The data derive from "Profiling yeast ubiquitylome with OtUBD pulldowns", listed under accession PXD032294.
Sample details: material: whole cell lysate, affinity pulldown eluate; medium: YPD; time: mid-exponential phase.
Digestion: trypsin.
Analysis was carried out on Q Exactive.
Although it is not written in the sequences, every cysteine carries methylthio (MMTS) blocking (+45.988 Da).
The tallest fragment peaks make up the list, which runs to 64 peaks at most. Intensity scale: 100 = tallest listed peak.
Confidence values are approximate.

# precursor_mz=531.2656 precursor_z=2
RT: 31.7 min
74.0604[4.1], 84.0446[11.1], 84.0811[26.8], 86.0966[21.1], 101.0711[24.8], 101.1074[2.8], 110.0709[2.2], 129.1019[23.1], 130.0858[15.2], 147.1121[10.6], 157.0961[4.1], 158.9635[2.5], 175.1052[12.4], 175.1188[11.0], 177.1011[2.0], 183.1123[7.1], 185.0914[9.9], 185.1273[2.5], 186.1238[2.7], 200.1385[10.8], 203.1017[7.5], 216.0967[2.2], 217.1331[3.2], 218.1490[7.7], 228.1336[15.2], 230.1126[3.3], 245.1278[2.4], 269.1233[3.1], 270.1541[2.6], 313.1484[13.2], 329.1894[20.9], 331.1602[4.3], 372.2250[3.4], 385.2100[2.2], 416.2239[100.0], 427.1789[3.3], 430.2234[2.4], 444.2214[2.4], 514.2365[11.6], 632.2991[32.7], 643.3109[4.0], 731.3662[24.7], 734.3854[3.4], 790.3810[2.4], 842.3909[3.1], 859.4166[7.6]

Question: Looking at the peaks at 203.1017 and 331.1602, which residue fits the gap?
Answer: The separation is 128.0585, consistent with glutamine (Q) at residue mass 128.0586.

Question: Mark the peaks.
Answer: y1 +R 175.1188, y4 +PSG 416.2239, y6 +TD 632.2991, y7 +V 731.3662, y8 +Q 859.4166, b2 +TT 203.1017, b3 +Q 331.1602, b4 +V 430.2234, y8-NH3 842.3909, b2-H2O 185.0914, b3-H2O 313.1484, a1 74.0604, a2 175.1052, int(QV-CO) 200.1385, int(QV) 228.1336, int(TQ) 230.1126, immonium Q-NH3 84.0446, immonium Q 101.0711

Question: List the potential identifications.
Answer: TTQVTDPSGR, 0.99

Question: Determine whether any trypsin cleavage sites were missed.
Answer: None.

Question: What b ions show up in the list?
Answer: b2, b3 and b4.

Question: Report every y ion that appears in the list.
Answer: y1, y4, y6, y7 and y8.